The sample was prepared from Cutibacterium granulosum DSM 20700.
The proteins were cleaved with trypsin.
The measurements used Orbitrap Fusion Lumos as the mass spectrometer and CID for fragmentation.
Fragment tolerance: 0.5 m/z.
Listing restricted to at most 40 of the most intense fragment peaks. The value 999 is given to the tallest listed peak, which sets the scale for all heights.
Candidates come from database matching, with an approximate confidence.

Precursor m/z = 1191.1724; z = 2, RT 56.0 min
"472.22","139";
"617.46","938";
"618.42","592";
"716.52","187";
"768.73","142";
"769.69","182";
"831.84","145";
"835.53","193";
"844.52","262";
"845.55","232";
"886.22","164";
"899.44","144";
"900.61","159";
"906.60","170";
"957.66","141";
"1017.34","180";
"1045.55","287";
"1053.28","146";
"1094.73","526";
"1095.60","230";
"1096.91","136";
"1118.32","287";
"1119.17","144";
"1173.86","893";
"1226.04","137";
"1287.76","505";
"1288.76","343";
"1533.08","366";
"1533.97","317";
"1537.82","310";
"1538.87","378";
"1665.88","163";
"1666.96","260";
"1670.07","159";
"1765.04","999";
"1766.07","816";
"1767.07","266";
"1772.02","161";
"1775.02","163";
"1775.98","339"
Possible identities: {"VTALLLTHGHEDHIGAVPFLLK": 0.90}
Elemental formula: C111H177N29O29; Precursor error: +1.5 ppm; Share of listed intensity explained: 59%; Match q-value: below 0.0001; Observed mass: 2380.330 Da; Order not shown by the fragments: V1-L6, H10-D12, G15-A16, P18-L21
Explained peaks:
617.46	y5
716.52	y6
844.52	y8
957.66	y9
1094.73	y10
1533.08	y14
1670.07	y15
835.53	y15^2
886.22	y16^2
906.60	b9
1287.76	b12
1537.82	b14
1665.88	b16
1765.04	b17
1118.32	b21^2
769.69	b14^2 or y7-H2O
1095.60	y10+i
1288.76	b12+i
1533.97	y14+i
1766.07	b17+i